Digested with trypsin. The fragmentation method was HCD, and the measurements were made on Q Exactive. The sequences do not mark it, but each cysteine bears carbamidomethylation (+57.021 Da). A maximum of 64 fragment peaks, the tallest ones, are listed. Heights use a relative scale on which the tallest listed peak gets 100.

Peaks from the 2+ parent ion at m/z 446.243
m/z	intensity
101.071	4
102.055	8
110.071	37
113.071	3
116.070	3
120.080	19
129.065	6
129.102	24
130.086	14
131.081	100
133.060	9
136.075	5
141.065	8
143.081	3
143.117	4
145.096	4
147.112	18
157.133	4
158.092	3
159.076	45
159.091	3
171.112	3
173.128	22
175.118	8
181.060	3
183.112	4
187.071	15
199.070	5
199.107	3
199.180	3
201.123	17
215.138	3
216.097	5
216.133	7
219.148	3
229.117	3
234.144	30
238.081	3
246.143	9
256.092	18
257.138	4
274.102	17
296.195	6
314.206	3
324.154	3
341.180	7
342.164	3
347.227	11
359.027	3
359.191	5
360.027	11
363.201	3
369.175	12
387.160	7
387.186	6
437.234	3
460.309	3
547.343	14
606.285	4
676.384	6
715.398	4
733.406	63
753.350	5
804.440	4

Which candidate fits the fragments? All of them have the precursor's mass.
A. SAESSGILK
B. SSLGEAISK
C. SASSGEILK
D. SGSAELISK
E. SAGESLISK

E, which is SAGESLISK. A count of matched b and y ions gives 4 for A, 4 for B, 4 for C, 5 for D and 10 for E.

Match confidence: 99%
Fragment annotation: 101.071 [internal AG-CO], 102.055 [imm(E)], 129.065 [internal AG], 129.102 [y1-H2O], 130.086 [y1-NH3], 131.081 [a2], 141.065 [b2-H2O], 147.112 [y1], 159.076 [b2], 173.128 [internal SL-CO], 183.112 [internal SL-H2O], 187.071 [internal GE], 201.123 [internal SL], 216.097 [b3], 216.133 [y2-H2O], 234.144 [y2], 256.092 [internal GES-H2O], 274.102 [internal GES], 296.195 [internal SLI-H2O], 314.206 [internal SLI], 347.227 [y3], 387.186 [internal GESL], 437.234 [precursor-H2O^2+], 460.309 [y4], 547.343 [y5], 676.384 [y6], 715.398 [y7-H2O], 733.406 [y7], 804.440 [y8]